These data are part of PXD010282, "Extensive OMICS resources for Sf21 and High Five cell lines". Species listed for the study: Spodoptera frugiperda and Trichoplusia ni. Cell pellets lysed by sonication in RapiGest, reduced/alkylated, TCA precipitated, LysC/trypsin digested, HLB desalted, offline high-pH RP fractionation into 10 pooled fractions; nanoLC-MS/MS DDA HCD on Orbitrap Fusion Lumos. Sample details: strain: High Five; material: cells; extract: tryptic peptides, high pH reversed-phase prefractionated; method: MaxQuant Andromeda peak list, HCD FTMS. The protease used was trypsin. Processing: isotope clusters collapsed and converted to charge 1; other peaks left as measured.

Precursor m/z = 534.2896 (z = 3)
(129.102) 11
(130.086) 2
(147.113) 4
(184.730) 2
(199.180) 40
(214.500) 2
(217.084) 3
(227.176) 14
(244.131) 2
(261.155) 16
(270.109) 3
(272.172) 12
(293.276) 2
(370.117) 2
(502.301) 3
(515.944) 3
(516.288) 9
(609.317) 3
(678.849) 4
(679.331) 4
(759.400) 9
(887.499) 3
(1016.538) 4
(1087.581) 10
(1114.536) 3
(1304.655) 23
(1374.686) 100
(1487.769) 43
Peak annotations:
ion	m/z
y1	147.113
y2	261.155
y4	502.301
y6	759.400
y7	887.499
y8	1016.538
y9	1087.581
y12	1374.686
y13	1487.769
b2	227.176
y1-H2O	129.102
y1-NH3	130.086
y2-NH3	244.131
y12-H2O++	678.849
y12-NH3++	679.331
a2	199.180
internal SE	217.084
Rank 1: ILASEAEKQEQINK, probability 99%
Formula: C68H117N19O25 | Calculated monoisotopic mass: 1599.8468 Da | Share of listed intensity explained: 81% | Bonds covered: 9 of 13 | Precursor neutral mass: 1599.847 Da